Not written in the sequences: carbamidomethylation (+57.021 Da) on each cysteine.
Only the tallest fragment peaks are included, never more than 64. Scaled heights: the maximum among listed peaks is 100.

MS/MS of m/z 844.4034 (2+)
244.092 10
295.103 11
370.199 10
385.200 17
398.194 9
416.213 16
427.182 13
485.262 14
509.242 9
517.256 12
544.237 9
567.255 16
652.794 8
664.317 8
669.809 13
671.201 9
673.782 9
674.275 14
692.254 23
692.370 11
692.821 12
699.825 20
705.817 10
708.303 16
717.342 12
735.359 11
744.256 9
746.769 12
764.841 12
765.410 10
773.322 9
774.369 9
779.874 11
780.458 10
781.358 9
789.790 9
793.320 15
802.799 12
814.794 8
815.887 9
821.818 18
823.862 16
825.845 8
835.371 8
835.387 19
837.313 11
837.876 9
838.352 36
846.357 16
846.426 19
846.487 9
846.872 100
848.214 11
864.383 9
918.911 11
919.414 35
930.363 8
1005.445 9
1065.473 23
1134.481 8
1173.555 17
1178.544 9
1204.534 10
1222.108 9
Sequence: GVLDVAHTCAFTPDGK (very likely)
PTMs: only the fixed ones
Calculated monoisotopic mass: 1686.8036 Da
Error: -6.7 ppm
Matched intensity: 17%
Cleavages seen: 9 of 15
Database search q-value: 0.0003
Neutral mass: 1686.792 Da
Order taken from the database: V2-D4, T8-C9, P13-K16
Fragment matches: 385.200 b4, 398.194 y4-H2O, 416.213 y4, 517.256 y5, 567.255 y10++, 664.317 y6, 692.370 b7, 717.342 y7-H2O, 735.359 y7, 815.887 y15++, 835.387 parent-H2O++, 1204.534 y11

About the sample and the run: The sample: organism: Macaca fascicularis; material: sperm. The proteins underwent trypsin digestion. Instrument of acquisition: timsTOF Pro.